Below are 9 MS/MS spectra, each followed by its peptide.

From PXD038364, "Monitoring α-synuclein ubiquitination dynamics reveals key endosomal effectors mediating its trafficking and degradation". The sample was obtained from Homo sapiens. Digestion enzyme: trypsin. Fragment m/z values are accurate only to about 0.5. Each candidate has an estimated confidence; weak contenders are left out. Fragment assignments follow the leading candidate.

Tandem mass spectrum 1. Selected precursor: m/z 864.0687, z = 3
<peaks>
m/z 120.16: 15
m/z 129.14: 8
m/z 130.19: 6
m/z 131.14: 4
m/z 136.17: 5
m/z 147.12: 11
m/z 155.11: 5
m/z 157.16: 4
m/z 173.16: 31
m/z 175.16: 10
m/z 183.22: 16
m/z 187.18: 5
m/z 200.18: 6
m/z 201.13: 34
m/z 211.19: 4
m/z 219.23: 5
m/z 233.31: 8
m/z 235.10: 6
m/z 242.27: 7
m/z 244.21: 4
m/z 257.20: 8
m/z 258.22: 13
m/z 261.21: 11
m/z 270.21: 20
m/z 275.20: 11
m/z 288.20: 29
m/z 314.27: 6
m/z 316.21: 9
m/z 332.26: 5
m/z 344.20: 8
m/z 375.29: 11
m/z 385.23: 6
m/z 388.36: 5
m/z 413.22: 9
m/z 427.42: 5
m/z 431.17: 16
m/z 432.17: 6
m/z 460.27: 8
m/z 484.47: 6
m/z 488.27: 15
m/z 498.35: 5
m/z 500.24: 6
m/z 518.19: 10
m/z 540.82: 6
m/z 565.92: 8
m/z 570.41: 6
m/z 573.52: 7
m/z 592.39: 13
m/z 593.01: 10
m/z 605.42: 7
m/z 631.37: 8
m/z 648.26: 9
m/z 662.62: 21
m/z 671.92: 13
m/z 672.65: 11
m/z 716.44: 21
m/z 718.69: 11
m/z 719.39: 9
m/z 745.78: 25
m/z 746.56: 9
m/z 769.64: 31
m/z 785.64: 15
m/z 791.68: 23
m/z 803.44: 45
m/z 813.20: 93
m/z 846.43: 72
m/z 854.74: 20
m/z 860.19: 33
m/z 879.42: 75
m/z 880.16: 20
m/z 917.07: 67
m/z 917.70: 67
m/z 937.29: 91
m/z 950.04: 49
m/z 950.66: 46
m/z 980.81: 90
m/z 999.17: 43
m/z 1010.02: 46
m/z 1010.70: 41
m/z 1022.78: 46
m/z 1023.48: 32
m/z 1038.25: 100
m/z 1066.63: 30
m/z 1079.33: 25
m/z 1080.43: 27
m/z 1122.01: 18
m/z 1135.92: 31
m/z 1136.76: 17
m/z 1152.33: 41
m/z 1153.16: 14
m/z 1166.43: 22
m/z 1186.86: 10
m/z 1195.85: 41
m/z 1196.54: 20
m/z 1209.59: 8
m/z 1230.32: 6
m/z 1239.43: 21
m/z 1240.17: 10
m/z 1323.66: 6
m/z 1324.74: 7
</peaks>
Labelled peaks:
- 120.16: F immonium
- 157.16: y1-H2O
- 173.16: a2
- 175.16: y1
- 183.22: b2-H2O
- 201.13: b2
- 270.21: y2-H2O or b3-H2O
- 288.20: y2 or b3
- 375.29: y3
- 427.42: y6++
- 484.47: y7++
- 488.27: y4
- 498.35: b4-H2O
- 540.82: y8++
- 605.42: y9++
- 631.37: b5
- 662.62: y10++
- 716.44: y5
- 769.64: y12++
- 803.44: b14-H2O++
- 813.20: y13++
- 937.29: y15++
- 980.81: y16++
- 1038.25: y17++
- 1080.43: y8
- 1152.33: y18++ or b19++
- 1195.85: y19++
- 1209.59: y9
- 1239.43: y20++
- 1323.66: y10
Assignment: LSSC[+125.0477]DSFTSTINELNHC[+125.0477]LSLR
Confidence: probable, 90%
Protein's organism: Homo sapiens

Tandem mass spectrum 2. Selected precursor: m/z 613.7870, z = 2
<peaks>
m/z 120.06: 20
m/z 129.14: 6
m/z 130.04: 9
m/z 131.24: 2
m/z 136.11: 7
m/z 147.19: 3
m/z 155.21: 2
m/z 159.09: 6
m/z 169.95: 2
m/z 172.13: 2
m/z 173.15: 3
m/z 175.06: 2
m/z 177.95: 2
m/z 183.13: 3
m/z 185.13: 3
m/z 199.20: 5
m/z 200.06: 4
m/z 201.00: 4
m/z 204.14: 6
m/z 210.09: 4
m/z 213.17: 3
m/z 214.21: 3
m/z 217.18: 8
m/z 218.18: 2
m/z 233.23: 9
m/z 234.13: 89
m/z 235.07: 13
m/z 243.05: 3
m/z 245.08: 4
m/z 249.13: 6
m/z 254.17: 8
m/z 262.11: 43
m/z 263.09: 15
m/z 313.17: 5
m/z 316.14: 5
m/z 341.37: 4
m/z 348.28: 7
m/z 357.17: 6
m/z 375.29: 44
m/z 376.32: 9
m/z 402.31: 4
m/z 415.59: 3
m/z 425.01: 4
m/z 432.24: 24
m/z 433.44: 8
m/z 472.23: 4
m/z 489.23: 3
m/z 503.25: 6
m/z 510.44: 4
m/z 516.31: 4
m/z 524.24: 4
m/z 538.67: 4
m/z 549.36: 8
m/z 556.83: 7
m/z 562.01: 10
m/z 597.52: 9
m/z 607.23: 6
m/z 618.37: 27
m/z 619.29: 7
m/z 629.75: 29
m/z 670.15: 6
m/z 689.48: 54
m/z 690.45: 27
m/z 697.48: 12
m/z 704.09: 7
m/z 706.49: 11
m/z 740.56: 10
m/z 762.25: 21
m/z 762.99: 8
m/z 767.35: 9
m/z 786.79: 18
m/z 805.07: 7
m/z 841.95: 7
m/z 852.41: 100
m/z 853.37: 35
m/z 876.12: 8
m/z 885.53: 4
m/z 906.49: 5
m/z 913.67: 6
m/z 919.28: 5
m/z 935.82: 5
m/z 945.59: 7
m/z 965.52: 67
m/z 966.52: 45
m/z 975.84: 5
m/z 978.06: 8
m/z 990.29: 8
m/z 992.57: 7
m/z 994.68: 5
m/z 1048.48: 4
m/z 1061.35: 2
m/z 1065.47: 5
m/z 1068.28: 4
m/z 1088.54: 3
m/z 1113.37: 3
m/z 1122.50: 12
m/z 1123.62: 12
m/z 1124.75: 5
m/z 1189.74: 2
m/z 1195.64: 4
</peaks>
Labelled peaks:
- 120.06: F immonium
- 129.14: y1-H2O
- 136.11: Y immonium
- 147.19: y1
- 159.09: W immonium
- 204.14: y2
- 234.13: a2
- 245.08: b2-NH3
- 262.11: b2
- 357.17: b3-H2O
- 375.29: b3
- 376.32: b3 isotope
- 432.24: y3
- 556.83: y8++
- 618.37: y4
- 619.29: y4 isotope
- 689.48: y5
- 690.45: y5 isotope
- 852.41: y6
- 853.37: y6 isotope
- 965.52: y7
- 966.52: y7 isotope
Assignment: NFLYAWC[+125.0477]GK
Confidence: probable, 90%
Protein's organism: Homo sapiens

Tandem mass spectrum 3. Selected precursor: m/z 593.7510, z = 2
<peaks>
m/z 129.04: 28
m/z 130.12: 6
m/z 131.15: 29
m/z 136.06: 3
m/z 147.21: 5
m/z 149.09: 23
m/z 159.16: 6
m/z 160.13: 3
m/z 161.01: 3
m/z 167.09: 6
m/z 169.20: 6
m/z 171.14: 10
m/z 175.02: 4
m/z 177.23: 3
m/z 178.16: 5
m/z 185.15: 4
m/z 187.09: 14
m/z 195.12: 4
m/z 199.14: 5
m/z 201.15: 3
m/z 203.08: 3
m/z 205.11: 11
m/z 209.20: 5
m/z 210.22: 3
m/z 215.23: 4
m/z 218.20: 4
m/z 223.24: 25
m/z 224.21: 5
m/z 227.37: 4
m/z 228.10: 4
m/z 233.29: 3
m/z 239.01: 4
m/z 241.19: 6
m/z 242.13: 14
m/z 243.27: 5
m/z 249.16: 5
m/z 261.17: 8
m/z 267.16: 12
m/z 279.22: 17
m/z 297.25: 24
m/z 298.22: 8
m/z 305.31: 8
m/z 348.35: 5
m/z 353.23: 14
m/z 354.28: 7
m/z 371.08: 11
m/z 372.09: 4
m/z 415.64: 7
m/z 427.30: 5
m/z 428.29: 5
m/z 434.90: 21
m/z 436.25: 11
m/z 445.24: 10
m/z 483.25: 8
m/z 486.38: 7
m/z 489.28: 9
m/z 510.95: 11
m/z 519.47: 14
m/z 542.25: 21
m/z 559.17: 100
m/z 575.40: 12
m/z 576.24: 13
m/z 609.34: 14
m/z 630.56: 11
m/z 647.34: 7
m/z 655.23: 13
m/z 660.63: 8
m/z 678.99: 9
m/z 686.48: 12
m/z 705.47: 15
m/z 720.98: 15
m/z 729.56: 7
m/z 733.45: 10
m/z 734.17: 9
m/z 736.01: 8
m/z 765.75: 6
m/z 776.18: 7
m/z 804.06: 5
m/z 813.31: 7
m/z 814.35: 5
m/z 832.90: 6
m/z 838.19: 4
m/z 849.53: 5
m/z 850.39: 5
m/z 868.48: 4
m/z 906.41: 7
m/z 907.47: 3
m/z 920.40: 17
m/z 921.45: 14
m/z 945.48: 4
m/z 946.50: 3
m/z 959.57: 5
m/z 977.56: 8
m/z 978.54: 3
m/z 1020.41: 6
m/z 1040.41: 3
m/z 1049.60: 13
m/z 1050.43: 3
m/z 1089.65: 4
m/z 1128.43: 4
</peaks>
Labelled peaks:
- 175.02: y1
- 249.16: b2-H2O
- 267.16: b2
- 483.25: y3-NH3
- 647.34: y4
- 849.53: y6
- 920.40: y7
- 1049.60: y8
- 1050.43: y8 isotope
Assignment: HEASDFPC[+125.0477]R
Confidence: probable, 90%
Protein's organism: Homo sapiens

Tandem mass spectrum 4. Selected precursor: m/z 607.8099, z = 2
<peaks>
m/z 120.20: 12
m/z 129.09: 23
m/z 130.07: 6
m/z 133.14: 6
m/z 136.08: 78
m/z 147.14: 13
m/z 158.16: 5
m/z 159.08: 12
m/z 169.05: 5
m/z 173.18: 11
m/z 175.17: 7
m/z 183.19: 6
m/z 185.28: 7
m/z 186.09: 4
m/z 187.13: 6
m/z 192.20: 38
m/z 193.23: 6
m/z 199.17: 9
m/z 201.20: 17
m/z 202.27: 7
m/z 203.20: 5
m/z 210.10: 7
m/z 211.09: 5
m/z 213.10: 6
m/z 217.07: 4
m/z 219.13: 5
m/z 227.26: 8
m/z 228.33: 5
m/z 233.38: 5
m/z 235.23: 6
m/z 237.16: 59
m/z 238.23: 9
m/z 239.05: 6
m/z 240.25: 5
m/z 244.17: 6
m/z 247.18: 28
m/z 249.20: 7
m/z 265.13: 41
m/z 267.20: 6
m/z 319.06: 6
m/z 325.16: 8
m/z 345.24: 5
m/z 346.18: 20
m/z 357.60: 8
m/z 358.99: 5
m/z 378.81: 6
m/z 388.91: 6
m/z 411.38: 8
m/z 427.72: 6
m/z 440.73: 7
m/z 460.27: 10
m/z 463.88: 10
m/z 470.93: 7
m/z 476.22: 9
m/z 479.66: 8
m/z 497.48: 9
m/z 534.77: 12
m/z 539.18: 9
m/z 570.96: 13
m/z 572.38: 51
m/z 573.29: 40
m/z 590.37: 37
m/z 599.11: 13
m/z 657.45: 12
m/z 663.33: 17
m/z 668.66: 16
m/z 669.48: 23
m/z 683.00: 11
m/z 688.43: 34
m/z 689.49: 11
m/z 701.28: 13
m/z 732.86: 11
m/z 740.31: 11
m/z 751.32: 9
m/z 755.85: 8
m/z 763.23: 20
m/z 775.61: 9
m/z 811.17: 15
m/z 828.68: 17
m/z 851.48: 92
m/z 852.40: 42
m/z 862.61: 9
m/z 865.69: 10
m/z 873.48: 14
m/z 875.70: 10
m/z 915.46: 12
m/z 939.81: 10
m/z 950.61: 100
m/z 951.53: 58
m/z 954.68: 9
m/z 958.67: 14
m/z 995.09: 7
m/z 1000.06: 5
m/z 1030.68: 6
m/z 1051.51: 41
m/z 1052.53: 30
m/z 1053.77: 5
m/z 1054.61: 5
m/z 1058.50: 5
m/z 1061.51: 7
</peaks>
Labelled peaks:
- 129.09: y1-H2O
- 147.14: y1
- 237.16: a2
- 247.18: b2-H2O
- 265.13: b2
- 346.18: b3-H2O
- 460.27: y4
- 599.11: precursor-H2O++
- 688.43: y5
- 689.49: y5 isotope
- 851.48: y6
- 852.40: y6 isotope
- 950.61: y7
- 951.53: y7 isotope
- 1051.51: y8
- 1052.53: y8 isotope
Assignment: YTVYC[+125.0477]SLIK
Confidence: probable, 90%
Protein's organism: Homo sapiens

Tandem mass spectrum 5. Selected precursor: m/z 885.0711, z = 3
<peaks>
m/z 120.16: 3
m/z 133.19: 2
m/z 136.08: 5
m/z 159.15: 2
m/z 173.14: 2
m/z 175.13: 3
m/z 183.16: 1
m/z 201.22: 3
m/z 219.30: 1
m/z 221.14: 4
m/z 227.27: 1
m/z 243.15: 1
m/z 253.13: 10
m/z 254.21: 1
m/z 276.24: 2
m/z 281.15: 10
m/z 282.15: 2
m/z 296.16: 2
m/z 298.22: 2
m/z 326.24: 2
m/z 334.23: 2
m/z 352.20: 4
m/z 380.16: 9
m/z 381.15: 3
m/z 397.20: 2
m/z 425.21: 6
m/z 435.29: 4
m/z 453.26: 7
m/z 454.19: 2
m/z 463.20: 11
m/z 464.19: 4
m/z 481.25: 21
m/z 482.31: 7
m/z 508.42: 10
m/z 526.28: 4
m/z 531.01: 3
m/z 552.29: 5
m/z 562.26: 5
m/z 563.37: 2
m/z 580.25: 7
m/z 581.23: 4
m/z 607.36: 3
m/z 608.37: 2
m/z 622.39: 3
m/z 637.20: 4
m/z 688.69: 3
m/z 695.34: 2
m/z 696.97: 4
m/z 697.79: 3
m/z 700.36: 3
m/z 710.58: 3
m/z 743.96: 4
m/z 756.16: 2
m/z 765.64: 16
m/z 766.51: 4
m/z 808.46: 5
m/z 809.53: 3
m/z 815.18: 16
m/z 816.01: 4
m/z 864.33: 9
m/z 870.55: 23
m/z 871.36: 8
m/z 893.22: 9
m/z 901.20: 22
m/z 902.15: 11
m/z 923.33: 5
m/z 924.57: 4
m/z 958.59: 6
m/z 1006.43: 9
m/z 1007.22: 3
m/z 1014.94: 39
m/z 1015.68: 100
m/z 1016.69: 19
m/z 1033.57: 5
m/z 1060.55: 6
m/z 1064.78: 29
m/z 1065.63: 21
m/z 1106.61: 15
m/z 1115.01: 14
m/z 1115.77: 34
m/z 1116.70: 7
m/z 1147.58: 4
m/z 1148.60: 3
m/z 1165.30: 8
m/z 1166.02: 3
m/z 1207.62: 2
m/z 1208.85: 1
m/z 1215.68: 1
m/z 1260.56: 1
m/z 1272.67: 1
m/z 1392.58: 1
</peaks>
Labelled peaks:
- 120.16: F immonium
- 175.13: y1
- 201.22: a1
- 397.20: a3
- 425.21: b3
- 435.29: y3
- 526.28: b4
- 607.36: b5-H2O
- 695.34: y5
- 696.97: y11++
- 765.64: y12++
- 808.46: y6
- 809.53: y6 isotope
- 815.18: y13++
- 901.20: y15++
- 1006.43: y16-NH3++ or y16-H2O++
- 1014.94: y16++
- 1060.55: y8
- 1064.78: y17++
- 1115.01: y18++
- 1207.62: y9
- 1392.58: y11
Assignment: C[+125.0477]PVTVC[+125.0477]GDVHGQFHDLMELFR
Confidence: probable, 90%

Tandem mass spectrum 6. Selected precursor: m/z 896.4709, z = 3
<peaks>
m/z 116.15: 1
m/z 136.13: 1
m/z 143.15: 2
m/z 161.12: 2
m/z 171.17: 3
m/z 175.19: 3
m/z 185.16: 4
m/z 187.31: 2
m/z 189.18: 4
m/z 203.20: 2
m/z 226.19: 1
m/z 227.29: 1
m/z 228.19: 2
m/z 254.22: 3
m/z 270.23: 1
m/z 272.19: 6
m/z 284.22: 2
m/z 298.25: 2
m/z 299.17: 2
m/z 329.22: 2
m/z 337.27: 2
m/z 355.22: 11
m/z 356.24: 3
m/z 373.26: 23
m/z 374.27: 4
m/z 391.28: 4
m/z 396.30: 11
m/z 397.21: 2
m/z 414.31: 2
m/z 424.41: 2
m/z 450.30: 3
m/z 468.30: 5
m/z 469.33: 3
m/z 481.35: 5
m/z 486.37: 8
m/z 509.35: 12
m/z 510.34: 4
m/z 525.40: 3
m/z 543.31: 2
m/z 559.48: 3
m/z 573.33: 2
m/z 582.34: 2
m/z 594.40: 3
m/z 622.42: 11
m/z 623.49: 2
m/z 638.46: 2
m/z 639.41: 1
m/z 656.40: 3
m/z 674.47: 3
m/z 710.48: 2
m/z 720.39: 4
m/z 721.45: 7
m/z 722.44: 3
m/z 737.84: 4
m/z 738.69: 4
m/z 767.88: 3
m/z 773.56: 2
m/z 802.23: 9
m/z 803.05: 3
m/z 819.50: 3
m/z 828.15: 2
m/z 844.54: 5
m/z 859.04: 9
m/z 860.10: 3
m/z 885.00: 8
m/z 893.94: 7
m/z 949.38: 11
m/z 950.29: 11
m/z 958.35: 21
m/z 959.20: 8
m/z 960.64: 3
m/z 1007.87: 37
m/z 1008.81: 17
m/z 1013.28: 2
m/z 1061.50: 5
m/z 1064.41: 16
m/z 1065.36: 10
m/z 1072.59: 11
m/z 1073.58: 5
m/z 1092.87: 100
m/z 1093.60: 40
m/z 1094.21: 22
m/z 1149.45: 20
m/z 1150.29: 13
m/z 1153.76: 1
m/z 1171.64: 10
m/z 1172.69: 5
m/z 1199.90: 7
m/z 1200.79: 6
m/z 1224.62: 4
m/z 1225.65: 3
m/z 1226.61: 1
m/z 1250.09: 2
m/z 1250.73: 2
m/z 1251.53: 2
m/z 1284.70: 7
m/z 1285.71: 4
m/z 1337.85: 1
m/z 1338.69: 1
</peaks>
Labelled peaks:
- 161.12: a2
- 171.17: b2-H2O
- 175.19: y1
- 189.18: b2
- 272.19: b3-H2O
- 373.26: b4-H2O
- 374.27: b4-H2O isotope
- 391.28: b4
- 573.33: y4
- 656.40: b7-H2O
- 674.47: b7
- 720.39: y5
- 802.23: y13++
- 819.50: y6
- 893.94: y15++
- 958.35: y16++
- 1007.87: y17++
- 1061.50: y8
- 1064.41: y18++
- 1092.87: y19++
- 1093.60: b21++
- 1149.45: y20++
- 1199.90: y21++
- 1224.62: y9
- 1225.65: y9 isotope
Assignment: STTTIGLVQALGAHLYQNVFAC[+125.0477]VR
Confidence: probable, 90%
Protein's organism: Homo sapiens

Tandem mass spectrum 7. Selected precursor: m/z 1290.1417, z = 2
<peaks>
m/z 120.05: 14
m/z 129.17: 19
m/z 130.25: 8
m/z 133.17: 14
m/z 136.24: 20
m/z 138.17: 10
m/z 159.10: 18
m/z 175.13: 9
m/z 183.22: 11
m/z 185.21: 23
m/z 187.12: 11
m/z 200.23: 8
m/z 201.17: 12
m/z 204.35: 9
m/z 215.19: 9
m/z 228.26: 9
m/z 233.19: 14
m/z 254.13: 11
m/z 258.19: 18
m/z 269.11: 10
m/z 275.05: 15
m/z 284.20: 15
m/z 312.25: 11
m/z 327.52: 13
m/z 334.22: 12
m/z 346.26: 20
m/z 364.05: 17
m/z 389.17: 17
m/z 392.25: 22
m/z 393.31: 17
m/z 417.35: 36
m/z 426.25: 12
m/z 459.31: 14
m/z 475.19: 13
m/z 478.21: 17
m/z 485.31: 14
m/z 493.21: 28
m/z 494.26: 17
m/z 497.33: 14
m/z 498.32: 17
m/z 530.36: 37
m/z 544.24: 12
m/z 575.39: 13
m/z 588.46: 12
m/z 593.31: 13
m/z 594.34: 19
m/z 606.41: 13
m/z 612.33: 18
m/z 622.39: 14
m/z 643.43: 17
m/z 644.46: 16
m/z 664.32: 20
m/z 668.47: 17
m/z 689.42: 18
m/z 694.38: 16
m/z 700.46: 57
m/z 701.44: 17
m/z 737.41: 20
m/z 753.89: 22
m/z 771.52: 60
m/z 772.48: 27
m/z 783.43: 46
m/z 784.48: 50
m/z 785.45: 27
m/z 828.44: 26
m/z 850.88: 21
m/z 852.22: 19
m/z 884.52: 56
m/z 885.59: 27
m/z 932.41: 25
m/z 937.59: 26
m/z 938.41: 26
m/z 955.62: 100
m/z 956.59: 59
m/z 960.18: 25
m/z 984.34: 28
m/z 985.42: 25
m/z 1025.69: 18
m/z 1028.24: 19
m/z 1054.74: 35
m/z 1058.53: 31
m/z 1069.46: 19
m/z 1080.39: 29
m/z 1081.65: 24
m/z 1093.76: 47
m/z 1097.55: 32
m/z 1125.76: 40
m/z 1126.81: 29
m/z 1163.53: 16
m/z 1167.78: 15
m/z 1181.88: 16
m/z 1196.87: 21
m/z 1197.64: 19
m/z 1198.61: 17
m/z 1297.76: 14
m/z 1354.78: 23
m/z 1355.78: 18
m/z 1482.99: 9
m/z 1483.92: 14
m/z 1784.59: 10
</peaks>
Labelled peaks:
- 120.05: F immonium
- 129.17: y1-H2O
- 258.19: y2-NH3
- 275.05: y2
- 346.26: y3
- 392.25: b2
- 417.35: y4
- 475.19: b3-H2O
- 493.21: b3
- 530.36: y5
- 612.33: a4
- 643.43: y6
- 700.46: y7
- 701.44: y7 isotope
- 771.52: y8
- 772.48: y8 isotope
- 852.22: b6-NH3
- 884.52: y9
- 885.59: y9 isotope
- 937.59: y10-H2O
- 955.62: y10
- 956.59: y10 isotope
- 984.34: b7
- 1054.74: y11
- 1069.46: a8
- 1080.39: b8-NH3
- 1097.55: b8
- 1125.76: y12
- 1126.81: y12 isotope
- 1196.87: y13
- 1297.76: y14
- 1354.78: y15
- 1355.78: y15 isotope
- 1482.99: y16
Assignment: YC[+125.0477]TFNDDIQGTAAVALAGLLAAQK
Confidence: probable, 90%
Protein's organism: Homo sapiens

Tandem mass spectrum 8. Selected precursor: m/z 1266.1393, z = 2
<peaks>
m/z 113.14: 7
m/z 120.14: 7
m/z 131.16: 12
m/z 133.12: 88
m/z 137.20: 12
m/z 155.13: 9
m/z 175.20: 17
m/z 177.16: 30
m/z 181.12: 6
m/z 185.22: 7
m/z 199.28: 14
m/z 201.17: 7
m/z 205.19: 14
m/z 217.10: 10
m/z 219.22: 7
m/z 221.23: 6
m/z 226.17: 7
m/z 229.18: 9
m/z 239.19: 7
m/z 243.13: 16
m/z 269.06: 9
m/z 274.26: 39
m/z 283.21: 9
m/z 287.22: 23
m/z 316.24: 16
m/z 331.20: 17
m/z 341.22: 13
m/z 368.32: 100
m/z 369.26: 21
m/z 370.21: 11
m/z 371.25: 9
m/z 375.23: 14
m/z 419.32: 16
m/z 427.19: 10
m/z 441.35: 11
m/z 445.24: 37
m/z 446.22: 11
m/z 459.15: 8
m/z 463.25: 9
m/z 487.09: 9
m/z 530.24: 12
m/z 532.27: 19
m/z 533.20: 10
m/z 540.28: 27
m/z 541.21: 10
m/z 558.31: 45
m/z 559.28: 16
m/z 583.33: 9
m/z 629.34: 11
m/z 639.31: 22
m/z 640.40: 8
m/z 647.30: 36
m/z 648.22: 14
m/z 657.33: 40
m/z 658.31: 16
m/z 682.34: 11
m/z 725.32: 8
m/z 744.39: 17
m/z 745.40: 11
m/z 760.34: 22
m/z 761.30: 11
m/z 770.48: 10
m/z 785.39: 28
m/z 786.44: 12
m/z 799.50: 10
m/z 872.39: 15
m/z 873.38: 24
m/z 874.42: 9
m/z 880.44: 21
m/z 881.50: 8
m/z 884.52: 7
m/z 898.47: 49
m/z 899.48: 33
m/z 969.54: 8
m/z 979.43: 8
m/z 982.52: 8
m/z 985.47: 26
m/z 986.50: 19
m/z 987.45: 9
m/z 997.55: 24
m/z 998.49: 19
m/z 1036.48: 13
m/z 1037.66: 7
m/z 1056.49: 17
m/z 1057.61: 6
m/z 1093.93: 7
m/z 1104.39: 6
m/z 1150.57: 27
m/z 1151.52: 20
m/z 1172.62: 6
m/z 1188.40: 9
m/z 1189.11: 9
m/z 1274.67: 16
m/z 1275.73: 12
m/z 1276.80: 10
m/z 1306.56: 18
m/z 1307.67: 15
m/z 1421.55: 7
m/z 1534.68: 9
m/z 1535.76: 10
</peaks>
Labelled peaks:
- 175.20: y1
- 217.10: b2
- 316.24: b3
- 427.19: b4-H2O
- 445.24: b4
- 446.22: b4 isotope
- 530.24: a5
- 532.27: y3
- 540.28: b5-H2O
- 541.21: b5-H2O isotope
- 558.31: b5
- 559.28: b5 isotope
- 629.34: a6
- 639.31: b6-H2O
- 640.40: b6-H2O isotope
- 647.30: y4
- 648.22: y4 isotope
- 657.33: b6
- 658.31: b6 isotope
- 760.34: y5
- 761.30: y5 isotope
- 785.39: b7
- 786.44: b7 isotope
- 873.38: y6
- 874.42: y6 isotope
- 880.44: b8-H2O
- 898.47: b8
- 899.48: b8 isotope
- 969.54: a9
- 979.43: b9-H2O
- 997.55: b9
- 998.49: b9 isotope
- 1036.48: y7
- 1037.66: y7 isotope
- 1150.57: y8
- 1151.52: y8 isotope
- 1306.56: y10
- 1307.67: y10 isotope
- 1421.55: y11
- 1534.68: y12
- 1535.76: y12 isotope
Assignment: SEVELVQLVIDGVNYLIDC[+125.0477]ER
Confidence: probable, 90%
Protein's organism: Homo sapiens

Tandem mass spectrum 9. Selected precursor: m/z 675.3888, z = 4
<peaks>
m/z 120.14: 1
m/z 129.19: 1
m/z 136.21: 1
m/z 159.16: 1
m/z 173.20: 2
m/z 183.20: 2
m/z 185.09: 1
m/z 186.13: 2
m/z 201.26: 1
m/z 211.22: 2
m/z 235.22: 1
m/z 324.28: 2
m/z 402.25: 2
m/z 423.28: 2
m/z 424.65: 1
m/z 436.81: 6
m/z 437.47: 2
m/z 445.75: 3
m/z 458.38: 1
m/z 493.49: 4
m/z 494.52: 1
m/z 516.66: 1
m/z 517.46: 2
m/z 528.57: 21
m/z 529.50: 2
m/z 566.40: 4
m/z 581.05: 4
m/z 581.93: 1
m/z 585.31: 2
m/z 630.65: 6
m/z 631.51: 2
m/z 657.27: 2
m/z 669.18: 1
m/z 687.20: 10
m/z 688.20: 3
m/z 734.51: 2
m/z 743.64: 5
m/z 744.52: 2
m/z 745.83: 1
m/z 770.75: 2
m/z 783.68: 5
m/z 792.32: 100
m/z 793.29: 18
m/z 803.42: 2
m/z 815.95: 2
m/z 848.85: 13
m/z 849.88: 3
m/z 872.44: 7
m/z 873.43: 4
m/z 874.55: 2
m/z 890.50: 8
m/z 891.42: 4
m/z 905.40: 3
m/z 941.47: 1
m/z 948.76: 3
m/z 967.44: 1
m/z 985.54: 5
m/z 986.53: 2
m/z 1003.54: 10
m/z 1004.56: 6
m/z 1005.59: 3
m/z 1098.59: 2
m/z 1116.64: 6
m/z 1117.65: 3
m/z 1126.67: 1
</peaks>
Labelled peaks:
- 402.25: b6++
- 445.75: b7++
- 528.57: y14+++
- 581.05: y10++
- 630.65: y11++
- 687.20: y12++
- 734.51: y13-H2O++
- 743.64: y13++
- 792.32: y14++
- 848.85: y15++
- 872.44: b7-H2O
- 890.50: b7
- 891.42: b7 isotope
- 905.40: y16++
- 948.76: y17++
- 985.54: b8-H2O
- 1003.54: b8
- 1004.56: b8 isotope
- 1116.64: b9
- 1117.65: b9 isotope
Assignment: HPVLC[+125.0477]QSLLPILVQHITGPVRPR
Confidence: probable, 90%
Protein's organism: Homo sapiens